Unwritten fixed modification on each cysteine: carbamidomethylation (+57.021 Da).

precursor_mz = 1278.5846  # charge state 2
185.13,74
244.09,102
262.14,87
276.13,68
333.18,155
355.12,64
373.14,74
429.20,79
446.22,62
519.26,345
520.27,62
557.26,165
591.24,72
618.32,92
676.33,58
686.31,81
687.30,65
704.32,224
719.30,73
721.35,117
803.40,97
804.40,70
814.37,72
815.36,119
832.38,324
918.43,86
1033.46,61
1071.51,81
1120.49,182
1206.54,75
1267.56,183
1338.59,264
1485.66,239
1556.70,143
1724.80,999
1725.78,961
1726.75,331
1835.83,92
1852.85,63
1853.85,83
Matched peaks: 262.14 y2, 333.18 y3, 519.26 y4, 618.32 y5, 803.40 y7, 918.43 y8, 1033.46 y9, 1120.49 y10, 1267.56 y11, 1338.59 y12, 1485.66 y13, 1556.70 y14, 814.37 y15(2+), 1724.80 y16, 1852.85 y17, 185.13 b2, 429.20 b4, 557.26 b5, 704.32 b6, 832.38 b7, 1071.51 b10, 1835.83 y17-17, 686.31 b6-18, 687.30 b6-17, 815.36 b7-17, 676.33 a6, 244.09 DQ internal, 276.13 QF internal, 355.12 EDQ-18 internal, 373.14 EDQ internal, 1853.85 y17 13C
Ranking:
- LAEDQFQPAAFAFSDDNAVWADK - confident, 99%
Calculated monoisotopic mass: 2555.1605 Da | Backbone bonds with an ion: 18 of 22 | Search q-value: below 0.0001 | Residues the ladder does not order: L1-A2, E3-D4, N17-A18, D22-K23

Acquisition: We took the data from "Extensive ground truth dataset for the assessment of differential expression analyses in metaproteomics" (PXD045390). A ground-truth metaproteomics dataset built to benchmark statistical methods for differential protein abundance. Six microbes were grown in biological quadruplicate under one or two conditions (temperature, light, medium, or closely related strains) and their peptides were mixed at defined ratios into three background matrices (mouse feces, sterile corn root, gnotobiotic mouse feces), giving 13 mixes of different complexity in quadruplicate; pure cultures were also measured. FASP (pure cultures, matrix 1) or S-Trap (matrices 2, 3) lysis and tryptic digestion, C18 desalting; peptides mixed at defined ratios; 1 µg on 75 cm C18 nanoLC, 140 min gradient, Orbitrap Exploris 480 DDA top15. Protein digestion was performed with trypsin. Mass spectrometer: Orbitrap Exploris 480. Fragmentation method: HCD.